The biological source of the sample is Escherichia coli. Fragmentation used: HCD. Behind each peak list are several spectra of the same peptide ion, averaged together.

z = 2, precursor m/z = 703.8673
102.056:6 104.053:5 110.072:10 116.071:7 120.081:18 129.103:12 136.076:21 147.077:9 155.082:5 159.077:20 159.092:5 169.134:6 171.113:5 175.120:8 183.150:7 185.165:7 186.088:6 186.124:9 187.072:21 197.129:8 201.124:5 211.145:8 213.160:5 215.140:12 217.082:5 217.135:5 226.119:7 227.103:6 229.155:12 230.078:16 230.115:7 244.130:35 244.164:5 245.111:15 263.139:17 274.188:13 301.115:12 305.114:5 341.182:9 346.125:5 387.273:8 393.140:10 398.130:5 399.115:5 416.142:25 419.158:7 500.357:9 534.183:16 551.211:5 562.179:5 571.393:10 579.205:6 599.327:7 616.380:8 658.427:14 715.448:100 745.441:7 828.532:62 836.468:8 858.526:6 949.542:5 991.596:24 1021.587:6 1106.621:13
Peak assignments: immonium Y (136.076) | a2 (159.077) | internal LG (171.113) | internal AN (186.088) | b2 (187.072) | internal ND (230.078) | y2 (274.188) | b3 (301.115) | y3 (387.273) | internal NDY (393.140) | b4-H2O (398.130) | b4-NH3 (399.115) | b4 (416.142) | y4 (500.357) | a5 (551.211) | b5-NH3 (562.179) | y5 (571.393) | b5 (579.205) | y6 (658.427) | y7 (715.448) | y8 (828.532) | y9 (991.596) | y10 (1106.621)
Peptide: DANDYLGSALLRV
Assignment confidence: confident
Modified residues: none
Formula: C61H99N17O21
Calculated monoisotopic mass: 1405.7201 Da
Share of listed intensity explained: 54%
Bonds covered: 10 of 12